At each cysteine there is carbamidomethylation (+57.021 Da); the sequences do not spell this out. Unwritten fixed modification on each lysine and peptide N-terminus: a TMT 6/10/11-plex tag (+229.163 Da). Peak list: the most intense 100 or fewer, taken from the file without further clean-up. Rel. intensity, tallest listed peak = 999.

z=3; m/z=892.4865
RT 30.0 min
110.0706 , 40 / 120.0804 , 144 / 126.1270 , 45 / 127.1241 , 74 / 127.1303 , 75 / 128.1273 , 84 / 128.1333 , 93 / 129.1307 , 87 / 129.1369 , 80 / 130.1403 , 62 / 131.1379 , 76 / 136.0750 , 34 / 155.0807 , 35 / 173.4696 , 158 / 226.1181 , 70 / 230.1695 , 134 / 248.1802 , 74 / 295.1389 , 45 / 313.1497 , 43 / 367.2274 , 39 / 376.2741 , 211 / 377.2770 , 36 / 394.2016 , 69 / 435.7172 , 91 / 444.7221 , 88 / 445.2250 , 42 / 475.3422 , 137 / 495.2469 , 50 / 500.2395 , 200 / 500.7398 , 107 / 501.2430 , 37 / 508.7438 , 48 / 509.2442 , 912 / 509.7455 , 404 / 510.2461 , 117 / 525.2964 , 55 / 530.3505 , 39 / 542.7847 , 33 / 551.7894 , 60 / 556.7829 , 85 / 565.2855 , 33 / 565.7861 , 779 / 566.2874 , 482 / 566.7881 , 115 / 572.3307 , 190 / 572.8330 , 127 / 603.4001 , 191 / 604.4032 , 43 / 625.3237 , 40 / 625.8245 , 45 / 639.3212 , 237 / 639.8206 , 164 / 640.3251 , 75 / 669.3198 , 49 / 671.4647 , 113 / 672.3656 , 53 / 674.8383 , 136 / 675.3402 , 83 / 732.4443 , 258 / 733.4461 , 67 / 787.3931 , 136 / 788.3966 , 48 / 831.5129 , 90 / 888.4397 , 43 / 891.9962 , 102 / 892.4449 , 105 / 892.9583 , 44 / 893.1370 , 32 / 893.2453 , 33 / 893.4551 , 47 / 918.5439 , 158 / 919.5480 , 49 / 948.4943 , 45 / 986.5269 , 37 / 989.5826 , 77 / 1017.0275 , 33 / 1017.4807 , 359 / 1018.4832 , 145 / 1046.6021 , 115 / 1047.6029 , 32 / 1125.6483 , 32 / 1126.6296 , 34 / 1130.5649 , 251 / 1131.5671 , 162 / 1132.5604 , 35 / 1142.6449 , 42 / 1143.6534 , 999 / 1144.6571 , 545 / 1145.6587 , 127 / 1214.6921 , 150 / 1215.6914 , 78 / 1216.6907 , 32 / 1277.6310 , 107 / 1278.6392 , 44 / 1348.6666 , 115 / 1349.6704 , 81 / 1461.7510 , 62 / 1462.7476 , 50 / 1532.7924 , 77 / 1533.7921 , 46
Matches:
#1 HSAFDTELFALAPGASVEQVK (99%)
Modifications: only the fixed ones
Formula: C116[13C]8H193N27[15N]2O36
Mass error: +0.2 ppm
Intensity explained: 89%
Bond coverage: 19 of 20
Protein match: PH domain-containing protein (CTHT_0011800, G0S0Z6)
Protein's organism: Chaetomium thermophilum
Peak identities:
mz,ion
110.0706,immonium H
120.0804,immonium F
126.1270,reporter ion
127.1241,reporter ion
127.1303,reporter ion
128.1273,reporter ion
128.1333,reporter ion
129.1307,reporter ion
129.1369,reporter ion
130.1403,reporter ion
131.1379,reporter ion
155.0807,internal PG
226.1181,internal APG
230.1695,whole tag
313.1497,internal PGAS
367.2274,b1
376.2741,y1
377.2770,y1 13C
394.2016,b5++
435.7172,b6-H2O++
444.7221,b6++
445.2250,b6++ 13C
475.3422,y2
500.2395,b7-H2O++
500.7398,b7-H2O++ 13C
501.2430,b7-H2O++ 13C2
509.2442,b7++
509.7455,b7++ 13C
510.2461,b7++ 13C2
525.2964,b3
556.7829,b8-H2O++
565.7861,b8++
566.2874,b8++ 13C
566.7881,b8++ 13C2
572.3307,y9++
572.8330,y9++ 13C
603.4001,y3
604.4032,y3 13C
639.3212,b9++
639.8206,b9++ 13C
640.3251,b9++ 13C2
672.3656,b4
674.8383,b10++
675.3402,b10++ 13C
732.4443,y4
733.4461,y4 13C
787.3931,b5
788.3966,b5 13C
831.5129,y5
888.4397,b6
918.5439,y6
919.5480,y6 13C
989.5826,y7
1017.4807,b7
1018.4832,b7 13C
1046.6021,y8
1047.6029,y8 13C
1125.6483,y9-H2O
1126.6296,y9-NH3
1130.5649,b8
1131.5671,b8 13C
1143.6534,y9
1144.6571,y9 13C
1145.6587,y9 13C2
1214.6921,y10
1215.6914,y10 13C
1216.6907,y10 13C2
1277.6310,b9
1278.6392,b9 13C
1348.6666,b10
1349.6704,b10 13C
1461.7510,b11
1462.7476,b11 13C
1532.7924,b12
1533.7921,b12 13C

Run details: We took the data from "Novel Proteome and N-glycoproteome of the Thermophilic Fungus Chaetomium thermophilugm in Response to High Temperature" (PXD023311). The material is from Thermochaetoides thermophila. Recorded for this sample: strain: CGMCC 3.17990; material: mycelium; medium: CCM medium; time: 3 days growth; temperature: 30, 50 and 55 °C mixed in one TMT set; fraction: 3. Proteins were subjected to digestion with trypsin. Mass spectrometer: Q Exactive Plus. Fragmentation method: HCD.